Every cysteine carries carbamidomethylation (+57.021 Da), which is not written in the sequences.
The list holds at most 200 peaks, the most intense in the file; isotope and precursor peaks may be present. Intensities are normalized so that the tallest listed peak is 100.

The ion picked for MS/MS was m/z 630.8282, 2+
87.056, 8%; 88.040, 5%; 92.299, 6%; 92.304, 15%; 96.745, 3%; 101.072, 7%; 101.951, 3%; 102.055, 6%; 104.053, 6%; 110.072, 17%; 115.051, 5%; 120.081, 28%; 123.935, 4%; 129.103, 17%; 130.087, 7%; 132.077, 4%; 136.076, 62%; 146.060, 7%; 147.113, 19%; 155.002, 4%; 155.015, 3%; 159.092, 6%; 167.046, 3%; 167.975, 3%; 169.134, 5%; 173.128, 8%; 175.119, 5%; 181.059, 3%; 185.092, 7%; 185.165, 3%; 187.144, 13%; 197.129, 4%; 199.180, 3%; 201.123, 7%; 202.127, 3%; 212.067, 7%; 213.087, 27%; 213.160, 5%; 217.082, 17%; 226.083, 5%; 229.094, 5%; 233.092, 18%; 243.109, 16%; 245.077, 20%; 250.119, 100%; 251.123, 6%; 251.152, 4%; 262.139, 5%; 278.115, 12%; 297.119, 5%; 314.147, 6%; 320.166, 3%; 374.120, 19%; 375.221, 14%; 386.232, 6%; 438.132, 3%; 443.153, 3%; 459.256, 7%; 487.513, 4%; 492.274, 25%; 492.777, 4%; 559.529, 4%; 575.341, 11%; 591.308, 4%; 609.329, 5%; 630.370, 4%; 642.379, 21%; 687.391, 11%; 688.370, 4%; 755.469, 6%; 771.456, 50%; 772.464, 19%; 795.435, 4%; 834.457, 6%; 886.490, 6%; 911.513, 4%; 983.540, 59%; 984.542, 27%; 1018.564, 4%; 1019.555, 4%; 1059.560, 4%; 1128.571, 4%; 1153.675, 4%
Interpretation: NYPDPVSIIDK (very strong, 99%)
Theoretical neutral mass: 1259.6398 Da | Matched intensity: 56% | Protein: Isoleucine--tRNA ligase, cytoplasmic (Iars1, Q8BU30) | Neutral mass: 1259.642 Da | Stretches of unproven order: N1-Y2, P5-V6, S7-I8
Interpreted peaks: 147.113 -> y1 | 262.139 -> y2 | 375.221 -> y3 | 575.341 -> y5 | 771.456 -> y7 | 386.232 -> y7++ | 886.490 -> y8 | 983.540 -> y9 | 492.274 -> y9++ | 278.115 -> b2 | 129.103 -> y1-H2O | 130.087 -> y1-NH3 | 87.056 -> a1 | 250.119 -> a2 | 169.134 -> int PV-CO | 173.128 -> int SI-CO | 185.092 -> int PD-CO | 197.129 -> int PV | 201.123 -> int SI | 213.087 -> int PD | 88.040 -> immonium D | 136.076 -> immonium Y | 251.123 -> a2 isotope | 492.777 -> y9++ isotope | 772.464 -> y7 isotope | 984.542 -> y9 isotope

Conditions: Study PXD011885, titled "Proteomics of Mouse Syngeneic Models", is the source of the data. Material from Mus musculus was analysed. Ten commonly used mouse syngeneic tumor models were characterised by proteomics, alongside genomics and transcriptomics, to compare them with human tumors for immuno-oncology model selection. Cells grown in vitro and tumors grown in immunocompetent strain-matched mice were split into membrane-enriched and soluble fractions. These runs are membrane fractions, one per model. The sample: strain: EMT6; tumor type: breast cancer; extract: membrane-enriched fraction. The digestion used trypsin. For these measurements the instrument was Q Exactive and fragmentation was done by HCD.